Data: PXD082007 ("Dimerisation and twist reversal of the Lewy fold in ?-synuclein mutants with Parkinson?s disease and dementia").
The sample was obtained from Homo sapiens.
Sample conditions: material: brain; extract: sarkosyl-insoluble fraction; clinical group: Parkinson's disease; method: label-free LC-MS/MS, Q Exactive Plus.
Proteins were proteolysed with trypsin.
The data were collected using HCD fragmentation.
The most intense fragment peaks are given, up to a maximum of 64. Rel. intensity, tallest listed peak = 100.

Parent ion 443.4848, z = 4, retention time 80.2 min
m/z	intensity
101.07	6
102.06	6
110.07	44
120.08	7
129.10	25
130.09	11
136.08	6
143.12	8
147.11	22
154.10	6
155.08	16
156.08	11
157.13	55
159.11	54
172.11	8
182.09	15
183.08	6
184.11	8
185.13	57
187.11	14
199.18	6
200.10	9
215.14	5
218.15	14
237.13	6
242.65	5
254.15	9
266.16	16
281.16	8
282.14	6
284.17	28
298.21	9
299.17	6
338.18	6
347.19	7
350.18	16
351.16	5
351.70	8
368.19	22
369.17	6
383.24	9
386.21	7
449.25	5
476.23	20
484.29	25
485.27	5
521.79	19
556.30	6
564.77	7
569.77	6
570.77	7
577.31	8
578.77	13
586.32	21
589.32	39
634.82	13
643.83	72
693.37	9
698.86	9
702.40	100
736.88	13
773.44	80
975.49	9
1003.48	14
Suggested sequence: QAVSVDEMRGTITVHK - 99%
Cleavages seen: 10 of 15
Protein's organism: Homo sapiens
Observed mass: 1769.910 Da
Order not shown by the fragments: Q1-A2, M8-I12
Matched peaks: 101.07 is a(1); 102.06 is imm E; 110.07 is imm H; 129.10 is y(1)-18; 130.09 is y(1)-17; 147.11 is y(1); 172.11 is a(2); 182.09 is b(2)-18; 183.08 is b(2)-17; 200.10 is b(2); 242.65 is y(4)(2+); 266.16 is y(2)-18; 281.16 is b(3)-18; 282.14 is b(3)-17; 284.17 is y(2); 299.17 is b(3); 338.18 is internal TVH; 368.19 is b(4)-18; 369.17 is b(4)-17; 383.24 is y(3); 386.21 is b(4); 484.29 is y(4); 485.27 is b(5); 521.79 is y(9)(2+); 577.31 is y(10)-18(2+); 578.77 is b(11)-18(2+); 586.32 is y(10)(2+); 634.82 is y(11)-18(2+); 643.83 is y(11)(2+); 693.37 is y(12)(2+); 736.88 is y(13)(2+)
Looks chimeric with: IALLEEAK/2 at m/z 443.77, with 185.13 is b(2); 218.15 is y(2); 298.21 is b(3); 347.19 is y(3); 476.23 is y(4); 589.32 is y(5); 702.40 is y(6); 773.44 is y(7)